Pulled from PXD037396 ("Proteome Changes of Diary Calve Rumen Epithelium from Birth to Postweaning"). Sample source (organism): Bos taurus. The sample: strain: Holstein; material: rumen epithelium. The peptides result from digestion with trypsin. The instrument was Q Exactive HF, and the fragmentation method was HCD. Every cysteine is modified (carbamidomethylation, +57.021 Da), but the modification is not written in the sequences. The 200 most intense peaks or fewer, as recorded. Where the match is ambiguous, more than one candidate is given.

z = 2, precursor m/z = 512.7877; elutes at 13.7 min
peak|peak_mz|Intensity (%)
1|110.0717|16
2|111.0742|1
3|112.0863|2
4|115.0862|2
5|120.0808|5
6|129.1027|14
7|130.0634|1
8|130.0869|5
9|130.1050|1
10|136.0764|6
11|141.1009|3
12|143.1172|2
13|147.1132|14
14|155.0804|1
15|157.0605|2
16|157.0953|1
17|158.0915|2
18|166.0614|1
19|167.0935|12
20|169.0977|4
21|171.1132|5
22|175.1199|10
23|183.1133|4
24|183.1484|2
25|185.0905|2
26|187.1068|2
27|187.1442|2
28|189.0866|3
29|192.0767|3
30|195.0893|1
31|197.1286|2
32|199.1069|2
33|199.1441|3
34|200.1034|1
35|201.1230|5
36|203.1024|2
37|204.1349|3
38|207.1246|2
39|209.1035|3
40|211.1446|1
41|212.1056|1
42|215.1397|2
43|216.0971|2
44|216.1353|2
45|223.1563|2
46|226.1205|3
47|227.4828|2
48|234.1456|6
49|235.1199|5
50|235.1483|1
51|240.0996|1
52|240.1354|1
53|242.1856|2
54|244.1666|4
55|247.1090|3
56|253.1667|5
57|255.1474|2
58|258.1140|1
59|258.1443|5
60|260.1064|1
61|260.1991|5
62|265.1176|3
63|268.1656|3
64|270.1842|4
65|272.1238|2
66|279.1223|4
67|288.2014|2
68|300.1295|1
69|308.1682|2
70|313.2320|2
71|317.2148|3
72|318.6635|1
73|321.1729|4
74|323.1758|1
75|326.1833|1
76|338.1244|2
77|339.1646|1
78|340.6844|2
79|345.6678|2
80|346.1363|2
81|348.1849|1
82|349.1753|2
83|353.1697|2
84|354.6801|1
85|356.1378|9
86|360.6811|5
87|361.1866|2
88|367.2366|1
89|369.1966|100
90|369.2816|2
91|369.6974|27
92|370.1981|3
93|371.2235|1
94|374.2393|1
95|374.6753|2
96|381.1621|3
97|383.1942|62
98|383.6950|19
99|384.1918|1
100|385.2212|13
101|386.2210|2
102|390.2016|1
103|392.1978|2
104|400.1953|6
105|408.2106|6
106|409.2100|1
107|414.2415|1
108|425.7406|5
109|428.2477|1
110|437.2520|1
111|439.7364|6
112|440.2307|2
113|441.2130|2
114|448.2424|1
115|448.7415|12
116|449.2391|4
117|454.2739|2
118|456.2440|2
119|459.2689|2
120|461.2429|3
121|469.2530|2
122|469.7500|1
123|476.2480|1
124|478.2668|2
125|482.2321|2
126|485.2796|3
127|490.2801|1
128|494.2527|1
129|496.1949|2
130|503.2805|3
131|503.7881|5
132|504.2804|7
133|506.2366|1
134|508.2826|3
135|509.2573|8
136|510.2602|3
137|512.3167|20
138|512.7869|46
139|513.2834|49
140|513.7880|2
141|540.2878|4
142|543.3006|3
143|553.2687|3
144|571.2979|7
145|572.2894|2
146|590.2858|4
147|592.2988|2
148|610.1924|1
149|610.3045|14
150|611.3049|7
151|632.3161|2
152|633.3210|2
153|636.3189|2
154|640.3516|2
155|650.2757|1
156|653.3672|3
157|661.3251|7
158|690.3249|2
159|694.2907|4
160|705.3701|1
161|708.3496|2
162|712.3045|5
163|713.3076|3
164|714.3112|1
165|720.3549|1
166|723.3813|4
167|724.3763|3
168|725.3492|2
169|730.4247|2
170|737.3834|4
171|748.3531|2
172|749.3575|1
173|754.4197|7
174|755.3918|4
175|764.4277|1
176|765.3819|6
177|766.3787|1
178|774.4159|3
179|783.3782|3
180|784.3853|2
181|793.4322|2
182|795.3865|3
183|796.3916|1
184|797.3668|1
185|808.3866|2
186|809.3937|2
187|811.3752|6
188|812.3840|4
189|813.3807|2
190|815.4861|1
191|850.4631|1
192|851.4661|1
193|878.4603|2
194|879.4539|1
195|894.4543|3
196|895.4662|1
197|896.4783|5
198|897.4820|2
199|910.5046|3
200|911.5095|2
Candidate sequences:
* KISSEYGLK (good)
Explained intensity: 27% | Source protein: Adenylate kinase 9 (AK9, F1MUF5) | Location: 1425-1433 | Stretches of unproven order: S3-Y6
Explained peaks:
m/z 129.1027: y1-18
m/z 130.0869: y1-17
m/z 130.1050: y1-18 13C
m/z 136.0764: immonium Y
m/z 147.1132: y1
m/z 242.1856: b2
m/z 260.1991: y2
m/z 317.2148: y3
m/z 354.6801: b6^2
m/z 374.6753: b7-17^2
m/z 383.1942: b7^2
m/z 383.6950: b7^2 13C
m/z 392.1978: y7^2
m/z 439.7364: b8^2
m/z 440.2307: y8-17^2
m/z 448.7415: y8^2
m/z 449.2391: y8^2 13C
m/z 503.7881: p-18^2
m/z 504.2804: p-17^2
m/z 512.7869: p^2
m/z 592.2988: y5-17
m/z 708.3496: b6
m/z 737.3834: a7
m/z 748.3531: b7-17
m/z 749.3575: b7-17 13C
m/z 765.3819: b7
m/z 766.3787: b7 13C
m/z 783.3782: y7
m/z 784.3853: y7 13C
m/z 878.4603: b8
m/z 896.4783: y8
m/z 897.4820: y8 13C